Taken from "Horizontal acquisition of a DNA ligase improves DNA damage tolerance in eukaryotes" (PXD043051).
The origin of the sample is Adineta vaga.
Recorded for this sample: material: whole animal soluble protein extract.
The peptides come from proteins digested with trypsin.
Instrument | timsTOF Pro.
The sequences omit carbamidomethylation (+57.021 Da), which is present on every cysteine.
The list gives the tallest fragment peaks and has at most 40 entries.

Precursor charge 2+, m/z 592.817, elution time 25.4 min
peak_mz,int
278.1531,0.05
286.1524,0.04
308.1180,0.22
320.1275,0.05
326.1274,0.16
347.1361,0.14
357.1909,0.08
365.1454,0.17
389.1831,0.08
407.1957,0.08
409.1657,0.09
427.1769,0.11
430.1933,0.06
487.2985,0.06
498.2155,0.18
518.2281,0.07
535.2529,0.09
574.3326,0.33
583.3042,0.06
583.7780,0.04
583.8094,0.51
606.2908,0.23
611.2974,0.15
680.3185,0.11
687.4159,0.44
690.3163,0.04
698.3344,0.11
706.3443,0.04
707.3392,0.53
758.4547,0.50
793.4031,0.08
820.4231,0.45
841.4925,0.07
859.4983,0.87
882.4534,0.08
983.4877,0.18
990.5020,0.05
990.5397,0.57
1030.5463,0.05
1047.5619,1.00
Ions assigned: 1047.5619 (y10), 859.4983 (y8), 990.5397 (y9), 583.8094 (p-H2O++), 758.4547 (y7), 687.4159 (y6), 574.3326 (y5), 308.1180 (b3-H2O), 498.2155 (b5), 326.1274 (b3), 611.2974 (b6), 427.1769 (b4), 698.3344 (b7), 680.3185 (b7-H2O), 409.1657 (b4-H2O), 357.1909 (y3-NH3), 793.4031 (b8-H2O), 882.4534 (b9), 841.4925 (y8-H2O), 583.3042 (a6), 487.2985 (y4), 1030.5463 (y10-NH3), 286.1524 (y2-NH3)
Candidates: {"HGMTALSIAQR": "high, 99%"}
Modified residues: none
Chemical formula: C49H85N17O15S
Share of listed intensity explained: 71%
Precursor neutral mass: 1183.619 Da
Residues the ladder does not order: I8-A9, Q10-R11